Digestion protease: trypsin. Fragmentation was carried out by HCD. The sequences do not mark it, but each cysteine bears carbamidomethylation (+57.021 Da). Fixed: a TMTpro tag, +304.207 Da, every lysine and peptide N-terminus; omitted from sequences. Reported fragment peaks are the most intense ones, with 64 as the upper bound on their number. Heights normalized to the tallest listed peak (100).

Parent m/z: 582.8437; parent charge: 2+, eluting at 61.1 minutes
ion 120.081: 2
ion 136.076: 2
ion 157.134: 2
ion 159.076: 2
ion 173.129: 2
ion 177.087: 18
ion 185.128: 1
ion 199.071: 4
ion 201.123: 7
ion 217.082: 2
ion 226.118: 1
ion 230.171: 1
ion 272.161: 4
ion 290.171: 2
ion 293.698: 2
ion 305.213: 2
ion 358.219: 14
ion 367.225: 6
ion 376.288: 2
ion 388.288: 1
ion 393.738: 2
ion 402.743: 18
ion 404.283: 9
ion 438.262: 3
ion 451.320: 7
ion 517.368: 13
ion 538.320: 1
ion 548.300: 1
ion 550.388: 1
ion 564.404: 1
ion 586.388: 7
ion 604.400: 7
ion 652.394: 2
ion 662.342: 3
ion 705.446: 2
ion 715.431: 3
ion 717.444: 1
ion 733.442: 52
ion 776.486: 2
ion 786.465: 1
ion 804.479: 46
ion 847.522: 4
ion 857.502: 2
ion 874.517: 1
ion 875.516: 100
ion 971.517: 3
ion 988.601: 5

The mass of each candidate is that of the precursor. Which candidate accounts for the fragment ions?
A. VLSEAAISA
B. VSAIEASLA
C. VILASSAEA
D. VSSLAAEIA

Which one? A, VLSEAAISA.

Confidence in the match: firm, 99%
Marked peaks:
b6	875.516
b4	733.442
b5	804.479
y2	177.087
b2	517.368
b1	404.283
int(LS)	201.123
b3	604.400
b3-H2O	586.388
b7	988.601
int(SE-H2O)	199.071
y3-H2O	272.161
a6	847.522
b4-H2O	715.431
int(SE)	217.082
int(AI-CO)	157.134
int(LS-CO)	173.129
y2-H2O	159.076
a1	376.288
cleaved tag	305.213
a5	776.486
a4	705.446
y3	290.171
b6-H2O	857.502
int(AI)	185.128
b5-H2O	786.465